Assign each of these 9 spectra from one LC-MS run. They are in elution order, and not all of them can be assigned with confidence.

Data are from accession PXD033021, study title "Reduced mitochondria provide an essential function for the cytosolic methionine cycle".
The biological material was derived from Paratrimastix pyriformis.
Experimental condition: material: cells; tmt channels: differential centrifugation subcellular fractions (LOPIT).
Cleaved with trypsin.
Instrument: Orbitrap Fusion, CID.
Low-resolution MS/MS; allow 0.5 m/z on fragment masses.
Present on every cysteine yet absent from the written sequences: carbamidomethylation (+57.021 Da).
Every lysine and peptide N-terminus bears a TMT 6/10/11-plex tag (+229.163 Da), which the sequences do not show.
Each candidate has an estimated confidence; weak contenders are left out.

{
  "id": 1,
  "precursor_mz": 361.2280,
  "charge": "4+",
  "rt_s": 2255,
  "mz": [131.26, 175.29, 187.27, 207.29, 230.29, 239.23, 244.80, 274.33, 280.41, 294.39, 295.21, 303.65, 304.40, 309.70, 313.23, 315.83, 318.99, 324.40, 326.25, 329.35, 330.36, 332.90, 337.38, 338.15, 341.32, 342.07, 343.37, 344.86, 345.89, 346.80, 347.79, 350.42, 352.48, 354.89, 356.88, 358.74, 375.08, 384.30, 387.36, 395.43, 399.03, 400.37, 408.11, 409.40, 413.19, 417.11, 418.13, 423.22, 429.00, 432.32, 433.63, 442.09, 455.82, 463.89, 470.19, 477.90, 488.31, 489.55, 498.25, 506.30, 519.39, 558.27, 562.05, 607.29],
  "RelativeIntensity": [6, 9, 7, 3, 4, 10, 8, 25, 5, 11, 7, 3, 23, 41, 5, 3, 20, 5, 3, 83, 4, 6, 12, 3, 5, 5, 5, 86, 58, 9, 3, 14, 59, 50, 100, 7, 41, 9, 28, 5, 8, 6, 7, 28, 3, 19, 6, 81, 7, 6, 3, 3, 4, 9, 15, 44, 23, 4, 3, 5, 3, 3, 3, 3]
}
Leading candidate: KETHTLVR
Confidence in the match: 95%
Lower-ranked matches: none in contention
PTMs: only the fixed ones
Explained intensity: 29%
Protein: Protein-S-isoprenylcysteine O-methyltransferase (PAPYR_3838, A0ABQ8ULQ5)
Peak assignments: 175.29 is y(1); 274.33 is y(2); 294.39 is b(1)(2+); 304.40 is y(5)-H2O(2+); 318.99 is b(4)(3+); 356.88 is parent-H2O(4+); 387.36 is y(3); 409.40 is b(3)(2+); 477.90 is b(4)(2+); 488.31 is y(4)

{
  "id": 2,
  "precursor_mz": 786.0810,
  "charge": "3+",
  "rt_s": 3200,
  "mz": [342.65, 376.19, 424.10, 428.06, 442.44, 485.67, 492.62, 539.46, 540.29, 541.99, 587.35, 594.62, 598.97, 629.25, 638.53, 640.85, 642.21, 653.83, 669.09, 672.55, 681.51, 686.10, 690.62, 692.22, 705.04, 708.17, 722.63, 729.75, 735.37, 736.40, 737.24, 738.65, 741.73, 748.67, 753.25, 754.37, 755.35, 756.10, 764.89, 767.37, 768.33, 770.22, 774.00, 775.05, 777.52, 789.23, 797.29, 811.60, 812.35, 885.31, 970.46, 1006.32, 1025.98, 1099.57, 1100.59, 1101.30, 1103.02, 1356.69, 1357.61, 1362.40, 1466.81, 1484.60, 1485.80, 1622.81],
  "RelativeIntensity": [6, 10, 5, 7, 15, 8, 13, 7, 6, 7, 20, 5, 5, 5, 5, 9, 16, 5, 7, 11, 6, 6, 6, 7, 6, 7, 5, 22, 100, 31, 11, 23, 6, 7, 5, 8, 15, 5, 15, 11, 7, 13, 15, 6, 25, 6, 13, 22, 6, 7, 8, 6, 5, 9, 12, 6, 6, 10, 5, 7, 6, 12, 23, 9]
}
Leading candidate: TQQPQASEAGEQHPVYK
Confidence in the match: 99%
Lower-ranked matches: none in contention
PTMs: only the fixed ones
Explained intensity: 35%
Protein: 5'-AMP-activated protein kinase subunit gamma-2 (PAPYR_9635, A0ABQ8U7W1)
Peak assignments: 376.19 is y(1); 539.46 is y(2); 587.35 is b(3); 629.25 is y(9)(2+); 638.53 is y(3); 735.37 is y(4); 736.40 is y(4) isotope; 811.60 is b(13)(2+); 885.31 is y(14)(2+); 970.46 is b(7); 1099.57 is b(8); 1356.69 is b(11); 1357.61 is b(11) isotope; 1484.60 is b(12)

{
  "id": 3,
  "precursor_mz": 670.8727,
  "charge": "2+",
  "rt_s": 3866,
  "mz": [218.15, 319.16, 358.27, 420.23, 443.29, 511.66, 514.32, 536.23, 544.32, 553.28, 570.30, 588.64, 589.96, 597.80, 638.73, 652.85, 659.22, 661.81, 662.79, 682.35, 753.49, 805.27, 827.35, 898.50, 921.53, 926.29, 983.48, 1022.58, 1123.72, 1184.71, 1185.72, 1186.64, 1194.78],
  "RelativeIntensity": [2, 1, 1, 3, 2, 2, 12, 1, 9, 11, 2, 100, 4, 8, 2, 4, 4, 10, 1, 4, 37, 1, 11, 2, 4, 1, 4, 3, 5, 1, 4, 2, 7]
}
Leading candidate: QGGSFVCK
Confidence in the match: 40%
Lower-ranked matches: none in contention
Peak assignments: 536.23 is y(2); 661.81 is parent-H2O(2+); 983.48 is y(7)

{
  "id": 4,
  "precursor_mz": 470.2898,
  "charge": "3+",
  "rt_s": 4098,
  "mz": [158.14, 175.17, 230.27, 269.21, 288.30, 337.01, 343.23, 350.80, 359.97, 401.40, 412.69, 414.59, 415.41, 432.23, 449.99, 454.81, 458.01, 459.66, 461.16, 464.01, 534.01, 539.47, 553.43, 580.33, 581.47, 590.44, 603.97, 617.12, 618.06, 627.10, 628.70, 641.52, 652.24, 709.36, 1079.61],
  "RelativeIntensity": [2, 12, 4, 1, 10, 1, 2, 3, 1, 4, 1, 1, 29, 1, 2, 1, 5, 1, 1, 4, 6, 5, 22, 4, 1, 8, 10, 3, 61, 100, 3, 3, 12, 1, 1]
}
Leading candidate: LKEIYER
Confidence in the match: 85%
Lower-ranked matches: none in contention
PTMs: only the fixed ones
Explained intensity: 43%
Protein: COP9 signalosome complex subunit 2 (PAPYR_6561, A0ABQ8UHK6)
Peak assignments: 158.14 is y(1)-NH3; 175.17 is y(1); 343.23 is b(1); 415.41 is b(3)(2+); 534.01 is y(6)(2+); 553.43 is b(5)(2+); 580.33 is y(4); 581.47 is y(4) isotope; 618.06 is b(6)(2+); 709.36 is y(5)

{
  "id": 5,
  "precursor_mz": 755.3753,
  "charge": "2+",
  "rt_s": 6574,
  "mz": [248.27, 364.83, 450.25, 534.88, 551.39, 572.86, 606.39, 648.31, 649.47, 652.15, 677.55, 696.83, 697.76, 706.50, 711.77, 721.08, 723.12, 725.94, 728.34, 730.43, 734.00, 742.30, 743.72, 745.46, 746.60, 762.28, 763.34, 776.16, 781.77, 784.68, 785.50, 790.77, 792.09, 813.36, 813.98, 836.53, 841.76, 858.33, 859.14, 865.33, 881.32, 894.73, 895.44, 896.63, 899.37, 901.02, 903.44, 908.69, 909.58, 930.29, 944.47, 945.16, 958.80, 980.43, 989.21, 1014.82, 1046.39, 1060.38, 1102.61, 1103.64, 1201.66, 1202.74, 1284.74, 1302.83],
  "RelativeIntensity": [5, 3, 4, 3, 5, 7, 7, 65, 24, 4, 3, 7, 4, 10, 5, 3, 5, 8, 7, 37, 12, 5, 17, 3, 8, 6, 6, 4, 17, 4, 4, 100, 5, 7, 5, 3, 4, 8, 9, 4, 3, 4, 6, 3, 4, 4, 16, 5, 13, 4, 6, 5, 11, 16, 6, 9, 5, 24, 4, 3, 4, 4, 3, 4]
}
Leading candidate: no reliable match

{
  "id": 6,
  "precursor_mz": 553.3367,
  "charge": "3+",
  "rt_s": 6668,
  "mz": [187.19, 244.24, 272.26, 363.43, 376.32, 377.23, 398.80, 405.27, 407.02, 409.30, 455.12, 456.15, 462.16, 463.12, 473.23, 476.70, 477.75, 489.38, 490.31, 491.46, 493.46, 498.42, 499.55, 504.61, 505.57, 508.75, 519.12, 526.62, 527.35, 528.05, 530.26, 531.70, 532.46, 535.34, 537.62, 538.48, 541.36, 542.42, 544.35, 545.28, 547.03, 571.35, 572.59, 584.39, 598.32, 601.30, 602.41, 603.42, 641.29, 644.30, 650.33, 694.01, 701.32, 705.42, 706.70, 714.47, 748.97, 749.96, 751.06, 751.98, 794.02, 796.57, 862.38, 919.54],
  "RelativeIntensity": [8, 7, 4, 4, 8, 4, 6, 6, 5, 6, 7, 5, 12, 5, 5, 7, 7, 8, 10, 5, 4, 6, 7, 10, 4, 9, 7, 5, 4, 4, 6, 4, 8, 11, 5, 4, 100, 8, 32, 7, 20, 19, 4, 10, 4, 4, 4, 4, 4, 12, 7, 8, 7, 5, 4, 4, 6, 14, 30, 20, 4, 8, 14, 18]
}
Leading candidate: DLLPQLVQLHPR
Confidence in the match: 80%
Lower-ranked matches: none in contention
Peak assignments: 272.26 is y(2); 409.30 is y(3); 504.61 is b(7)(2+); 544.35 is y(9)(2+); 571.35 is b(3); 694.01 is b(10)(2+); 796.57 is b(5); 862.38 is y(7)

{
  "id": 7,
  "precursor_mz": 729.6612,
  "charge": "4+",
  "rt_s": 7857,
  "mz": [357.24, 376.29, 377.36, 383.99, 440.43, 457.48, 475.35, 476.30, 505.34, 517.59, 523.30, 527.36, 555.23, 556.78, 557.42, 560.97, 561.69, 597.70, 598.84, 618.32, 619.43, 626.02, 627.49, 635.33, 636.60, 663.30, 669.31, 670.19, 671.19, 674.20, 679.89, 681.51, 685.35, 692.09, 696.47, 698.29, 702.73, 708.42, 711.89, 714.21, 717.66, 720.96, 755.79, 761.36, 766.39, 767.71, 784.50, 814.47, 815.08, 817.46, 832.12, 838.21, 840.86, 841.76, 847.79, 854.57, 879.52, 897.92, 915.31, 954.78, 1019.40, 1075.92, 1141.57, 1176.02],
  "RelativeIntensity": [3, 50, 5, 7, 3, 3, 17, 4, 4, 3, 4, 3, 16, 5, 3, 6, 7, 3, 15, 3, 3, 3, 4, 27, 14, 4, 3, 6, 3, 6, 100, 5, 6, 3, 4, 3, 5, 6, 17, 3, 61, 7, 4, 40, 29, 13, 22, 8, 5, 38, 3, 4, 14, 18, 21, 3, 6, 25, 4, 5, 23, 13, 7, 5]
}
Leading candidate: KTPEPTPQETILNEIMCVK
Confidence in the match: 99%
Lower-ranked matches: none in contention
PTMs: only the fixed ones
Explained intensity: 31%
Protein: ELMO domain-containing protein (PAPYR_2157, A0ABQ8UQX8)
Peak assignments: 376.29 is y(1); 377.36 is y(1) isotope; 475.35 is y(2); 476.30 is y(2) isotope; 635.33 is y(3); 766.39 is y(4); 784.50 is b(10)(2+); 840.86 is b(11)(2+); 879.52 is y(5); 897.92 is b(12)(2+); 954.78 is b(13)(2+); 1019.40 is b(14)(2+); 1075.92 is b(15)(2+)

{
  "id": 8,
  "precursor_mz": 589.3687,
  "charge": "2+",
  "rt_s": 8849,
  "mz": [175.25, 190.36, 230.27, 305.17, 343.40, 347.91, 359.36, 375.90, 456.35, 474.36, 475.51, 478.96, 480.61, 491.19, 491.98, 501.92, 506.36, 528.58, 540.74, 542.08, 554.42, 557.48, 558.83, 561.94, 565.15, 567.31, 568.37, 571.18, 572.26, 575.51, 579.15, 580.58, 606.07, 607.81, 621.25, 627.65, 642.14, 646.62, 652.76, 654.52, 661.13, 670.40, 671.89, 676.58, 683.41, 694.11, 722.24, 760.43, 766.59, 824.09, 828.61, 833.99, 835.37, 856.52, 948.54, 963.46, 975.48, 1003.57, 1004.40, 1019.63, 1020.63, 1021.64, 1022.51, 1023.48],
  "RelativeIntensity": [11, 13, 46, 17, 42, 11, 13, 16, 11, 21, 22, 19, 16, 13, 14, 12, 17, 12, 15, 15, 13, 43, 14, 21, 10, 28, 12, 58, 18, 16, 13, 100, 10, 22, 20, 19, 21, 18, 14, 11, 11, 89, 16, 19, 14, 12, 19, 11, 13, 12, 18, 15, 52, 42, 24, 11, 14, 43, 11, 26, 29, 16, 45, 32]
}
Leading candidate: LLTLWFR
Confidence in the match: 85%
Lower-ranked matches: none in contention
PTMs: only the fixed ones
Explained intensity: 36%
Protein: Serine/threonine-protein kinase TOR (PAPYR_2437, A0ABQ8USE4)
Peak assignments: 175.25 is y(1); 305.17 is y(2)-NH3; 343.40 is b(1); 456.35 is b(2); 491.19 is y(3)-NH3; 557.48 is b(3); 580.58 is parent-H2O(2+); 621.25 is y(4); 670.40 is b(4); 722.24 is y(5); 835.37 is y(6); 856.52 is b(5); 1003.57 is b(6); 1004.40 is b(6) isotope

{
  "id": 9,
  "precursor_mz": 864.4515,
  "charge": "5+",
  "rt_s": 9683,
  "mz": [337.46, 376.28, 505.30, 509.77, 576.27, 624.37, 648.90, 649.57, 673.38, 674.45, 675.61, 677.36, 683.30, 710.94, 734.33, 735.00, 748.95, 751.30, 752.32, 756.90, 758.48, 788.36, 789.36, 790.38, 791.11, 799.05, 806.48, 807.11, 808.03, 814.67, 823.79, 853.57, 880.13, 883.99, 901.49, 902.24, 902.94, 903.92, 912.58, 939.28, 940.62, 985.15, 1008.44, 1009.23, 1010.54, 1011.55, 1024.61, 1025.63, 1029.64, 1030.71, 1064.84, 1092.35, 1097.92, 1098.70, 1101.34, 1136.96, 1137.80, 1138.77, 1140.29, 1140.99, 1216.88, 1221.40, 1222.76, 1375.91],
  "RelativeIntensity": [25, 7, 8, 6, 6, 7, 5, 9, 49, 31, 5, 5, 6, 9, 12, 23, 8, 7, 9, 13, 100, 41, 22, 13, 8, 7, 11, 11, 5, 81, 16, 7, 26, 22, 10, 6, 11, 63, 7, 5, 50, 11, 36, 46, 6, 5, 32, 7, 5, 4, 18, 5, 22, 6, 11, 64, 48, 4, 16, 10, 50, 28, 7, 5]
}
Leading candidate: FIALFNEFHADHDLDDAAPAPVAPFAPAVQLDPAEK
Confidence in the match: 90%
Lower-ranked matches: none in contention
PTMs: only the fixed ones
Explained intensity: 26%
Protein: tryptophan--tRNA ligase (PAPYR_5765, A0ABQ8UH60)
Peak assignments: 337.46 is y(4)(2+); 376.28 is y(1); 505.30 is y(2); 576.27 is y(3); 648.90 is y(10)(2+); 673.38 is y(4); 788.36 is y(5); 789.36 is y(5) isotope; 806.48 is y(13)(2+); 901.49 is y(6); 1008.44 is b(26)(3+) or b(15)(2+); 1029.64 is y(7); 1101.34 is b(17)(2+); 1136.96 is b(18)(2+); 1140.29 is b(30)(3+)